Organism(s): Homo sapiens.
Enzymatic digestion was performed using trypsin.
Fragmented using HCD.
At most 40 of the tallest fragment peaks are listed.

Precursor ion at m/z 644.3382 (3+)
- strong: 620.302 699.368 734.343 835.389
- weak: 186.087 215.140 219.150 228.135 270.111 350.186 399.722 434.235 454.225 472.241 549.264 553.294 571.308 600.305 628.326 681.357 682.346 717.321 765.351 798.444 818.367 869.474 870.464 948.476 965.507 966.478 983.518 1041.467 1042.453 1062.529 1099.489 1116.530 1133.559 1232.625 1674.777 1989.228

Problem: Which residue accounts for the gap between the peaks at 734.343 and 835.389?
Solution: Observed 101.046, residue mass 101.048, matched to threonine (T).

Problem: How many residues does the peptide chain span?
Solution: The peptide is 19 residues long.

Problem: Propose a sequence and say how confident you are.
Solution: VQN(deam)ATLAVANITNADSATR, probability 0.95

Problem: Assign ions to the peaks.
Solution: [(186.087, "int(AN)"), (215.140, "int(TL)"), (228.135, "b2"), (434.235, "y4"), (549.264, "y5"), (620.302, "y6"), (628.326, "b6"), (681.357, "b7-18"), (682.346, "b7-17"), (699.368, "b7"), (717.321, "y7-17"), (734.343, "y7"), (798.444, "b8"), (818.367, "y8-17"), (835.389, "y8"), (869.474, "b9"), (948.476, "y9"), (965.507, "b10-18"), (983.518, "b10"), (1116.530, "y11-17"), (1133.559, "y11"), (1232.625, "y12")]

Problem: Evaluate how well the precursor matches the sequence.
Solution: Theoretical m/z = 644.3325, thus error = +8.9 ppm.